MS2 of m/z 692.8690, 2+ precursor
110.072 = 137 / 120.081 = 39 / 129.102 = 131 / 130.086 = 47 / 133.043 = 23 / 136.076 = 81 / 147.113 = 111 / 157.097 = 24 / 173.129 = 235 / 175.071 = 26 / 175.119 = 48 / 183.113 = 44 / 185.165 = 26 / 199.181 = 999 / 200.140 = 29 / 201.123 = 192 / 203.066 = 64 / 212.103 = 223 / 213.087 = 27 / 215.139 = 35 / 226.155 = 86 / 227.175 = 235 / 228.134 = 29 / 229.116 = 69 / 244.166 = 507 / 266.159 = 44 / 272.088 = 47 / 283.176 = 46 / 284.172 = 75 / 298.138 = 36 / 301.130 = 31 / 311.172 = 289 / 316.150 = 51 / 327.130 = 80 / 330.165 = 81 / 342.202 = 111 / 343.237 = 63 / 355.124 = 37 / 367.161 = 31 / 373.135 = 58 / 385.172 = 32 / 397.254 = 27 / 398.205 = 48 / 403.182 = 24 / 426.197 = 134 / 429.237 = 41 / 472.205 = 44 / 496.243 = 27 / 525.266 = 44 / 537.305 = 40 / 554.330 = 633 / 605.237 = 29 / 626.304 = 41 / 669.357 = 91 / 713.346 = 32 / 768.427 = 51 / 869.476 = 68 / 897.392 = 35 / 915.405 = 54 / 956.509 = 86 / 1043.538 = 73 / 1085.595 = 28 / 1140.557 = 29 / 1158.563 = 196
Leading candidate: LIDSSTVDPNVPK, probability 0.99
Modified residues: none
Calculated monoisotopic mass: 1383.7246 Da
Explained intensity: 79%
Bond coverage: 10 of 12
Stretches of unproven order: P9-N10
Fragment assignments: 129.102: y1-H2O | 130.086: y1-NH3 | 147.113: y1 | 173.129: TV-CO internal | 175.071: SS internal | 183.113: TV-H2O internal | 199.181: a2 | 201.123: TV internal | 203.066: DS internal | 212.103: PN internal | 213.087: DP internal | 226.155: y2-H2O | 227.175: b2 | 229.116: ID internal | 244.166: y2 | 298.138: IDS-H2O internal | 311.172: PNV internal | 316.150: IDS internal | 327.130: DPN internal | 342.202: b3 | 343.237: y3 | 403.182: IDSS internal | 426.197: VDPN internal | 429.237: b4 | 537.305: y5-NH3 | 554.330: y5 | 669.357: y6 | 768.427: y7 | 869.476: y8 | 956.509: y9 | 1043.538: y10 | 1140.557: y11-H2O | 1158.563: y11

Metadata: Species listed for the study: Spodoptera frugiperda and Trichoplusia ni. The proteins had been digested by trypsin. Fragment m/z values are singly charged equivalents where a charge could be assigned, and as recorded otherwise.